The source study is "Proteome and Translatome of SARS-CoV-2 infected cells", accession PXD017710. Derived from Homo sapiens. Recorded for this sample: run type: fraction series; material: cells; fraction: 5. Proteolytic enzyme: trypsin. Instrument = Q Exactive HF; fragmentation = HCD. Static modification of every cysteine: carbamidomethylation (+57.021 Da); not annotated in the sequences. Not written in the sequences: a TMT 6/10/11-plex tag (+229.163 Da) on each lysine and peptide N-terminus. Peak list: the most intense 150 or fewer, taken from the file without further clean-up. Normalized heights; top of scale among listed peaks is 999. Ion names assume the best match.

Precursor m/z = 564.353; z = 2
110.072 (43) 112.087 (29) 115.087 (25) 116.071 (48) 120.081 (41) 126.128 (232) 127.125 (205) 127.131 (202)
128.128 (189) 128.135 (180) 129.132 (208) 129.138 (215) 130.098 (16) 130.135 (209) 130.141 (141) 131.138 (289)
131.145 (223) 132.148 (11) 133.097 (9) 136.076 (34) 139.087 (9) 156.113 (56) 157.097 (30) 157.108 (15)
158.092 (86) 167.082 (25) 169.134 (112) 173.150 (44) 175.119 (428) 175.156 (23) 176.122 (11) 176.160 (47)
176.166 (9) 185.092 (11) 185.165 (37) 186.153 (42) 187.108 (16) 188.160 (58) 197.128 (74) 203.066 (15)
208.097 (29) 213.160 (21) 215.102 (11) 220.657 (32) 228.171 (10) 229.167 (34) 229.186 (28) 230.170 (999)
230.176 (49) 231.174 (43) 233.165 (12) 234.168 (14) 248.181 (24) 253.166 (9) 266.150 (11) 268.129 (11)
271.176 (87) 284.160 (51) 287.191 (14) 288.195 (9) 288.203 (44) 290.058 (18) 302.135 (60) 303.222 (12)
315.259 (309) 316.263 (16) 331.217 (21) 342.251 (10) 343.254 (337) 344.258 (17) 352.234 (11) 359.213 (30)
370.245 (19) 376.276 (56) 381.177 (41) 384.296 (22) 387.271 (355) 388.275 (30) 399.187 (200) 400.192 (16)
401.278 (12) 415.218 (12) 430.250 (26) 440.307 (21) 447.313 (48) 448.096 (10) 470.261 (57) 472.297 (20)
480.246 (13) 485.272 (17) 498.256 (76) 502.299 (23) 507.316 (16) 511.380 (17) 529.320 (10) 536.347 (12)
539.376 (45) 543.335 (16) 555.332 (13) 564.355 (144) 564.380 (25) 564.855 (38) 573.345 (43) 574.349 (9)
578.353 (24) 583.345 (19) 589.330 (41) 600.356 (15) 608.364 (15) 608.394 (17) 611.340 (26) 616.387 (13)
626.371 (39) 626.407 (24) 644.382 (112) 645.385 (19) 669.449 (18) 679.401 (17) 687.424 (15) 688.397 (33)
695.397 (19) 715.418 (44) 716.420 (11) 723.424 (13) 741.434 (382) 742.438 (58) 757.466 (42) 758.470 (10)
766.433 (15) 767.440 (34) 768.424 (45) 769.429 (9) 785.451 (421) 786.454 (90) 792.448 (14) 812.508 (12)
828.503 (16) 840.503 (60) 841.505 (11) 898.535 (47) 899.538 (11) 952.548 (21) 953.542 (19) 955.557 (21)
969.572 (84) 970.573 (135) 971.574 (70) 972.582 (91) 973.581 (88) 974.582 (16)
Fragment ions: y1 +R at 175.119, y2 +L at 288.203, y3 +V at 387.271, y4 +D at 502.299, y5 +S at 589.330, y6 +V at 688.397, y7 +P at 785.451, b1 +L at 343.254, b2 +P at 440.307, b3 +V at 539.376, b4 +S at 626.407, b5 +D at 741.434, b6 +V at 840.503, y1-H2O at 157.108, y1-NH3 at 158.092, y2-NH3 at 271.176, y3-NH3 at 370.245, y4-NH3 at 485.272, y7-H2O at 767.440, y7-NH3 at 768.424, b4-H2O at 608.394, b5-H2O at 723.424, a1 at 315.259, a3 at 511.380, a6 at 812.508, p++ at 564.355, internal PV-CO at 169.134, internal VL-CO at 185.165, internal VS at 187.108, internal PV at 197.128, internal SD at 203.066, internal VL at 213.160, internal DV at 215.102, internal PVS-H2O at 266.150, internal PVS at 284.160, internal VSD at 302.135, internal PVSD at 399.187, internal SDVL at 415.218, internal PVSDV at 498.256, internal PVSDVL at 611.340, R-NH3 immonium at 112.087, whole tag at 230.170, reporter at 126.128, reporter at 127.125, reporter at 127.131, reporter at 128.128, reporter at 128.135, reporter at 129.132, reporter at 129.138, reporter at 130.135, reporter at 130.141, reporter at 131.138, reporter at 131.145, reporter M+1 at 132.148, y1 M+1 at 176.122, whole tag M+1 at 231.174, a1 M+1 at 316.263, b1 M+1 at 344.258, y3 M+1 at 388.275, internal PVSD M+1 at 400.192, p++ M+1 at 564.855, b5 M+1 at 742.438, y7-NH3 M+1 at 769.429, y7 M+1 at 786.454, b6 M+1 at 841.505
Candidate: LPVSDVLR [near certain, 99%]
Elemental formula: C48[13C]4H91N12[15N]O14; Monoisotopic mass: 1126.6913 Da; Matched intensity: 75%; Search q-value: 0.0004; From protein: Lysophosphatidylcholine acyltransferase 2 (LPCAT2, Q7L5N7); Protein positions: 390-397; Species: Homo sapiens; Order taken from the database: none